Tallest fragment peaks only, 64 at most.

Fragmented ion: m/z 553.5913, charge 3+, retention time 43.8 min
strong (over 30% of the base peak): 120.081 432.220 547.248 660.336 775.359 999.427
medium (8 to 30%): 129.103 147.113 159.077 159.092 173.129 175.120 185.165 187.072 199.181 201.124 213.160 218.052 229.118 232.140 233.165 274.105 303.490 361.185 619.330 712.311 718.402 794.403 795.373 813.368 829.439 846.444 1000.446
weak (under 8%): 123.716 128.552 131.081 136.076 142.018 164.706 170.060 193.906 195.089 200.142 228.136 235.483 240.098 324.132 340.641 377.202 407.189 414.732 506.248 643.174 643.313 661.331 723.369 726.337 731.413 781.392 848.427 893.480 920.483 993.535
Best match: WTHGPFSADLDAEGR
P(correct): 99%
Also possible: -
Modifications: none | Explained intensity: 56% | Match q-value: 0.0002 | Stretches of unproven order: W1-F6
Assignments: 120.081 (immonium F), 131.081 (SA-CO internal), 159.077 (SA internal), 159.092 (immonium W), 175.120 (y1), 187.072 (AD internal), 195.089 (HG internal), 201.124 (DL-CO internal), 229.118 (DL internal), 232.140 (y2), 274.105 (SAD internal), 361.185 (y3), 407.189 (b7++), 432.220 (y4), 547.248 (y5), 643.313 (y6-NH3), 660.336 (y6), 726.337 (b6), 775.359 (y7), 795.373 (b7-H2O), 813.368 (b7), 999.427 (b9)

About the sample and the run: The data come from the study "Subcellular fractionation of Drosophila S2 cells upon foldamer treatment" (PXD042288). The sample material stems from Drosophila melanogaster. The sample: material: cultured cells; medium: Schneider's Drosophila medium; time: 48 h. The proteins had been digested by trypsin. Setup: Q Exactive HF, HCD.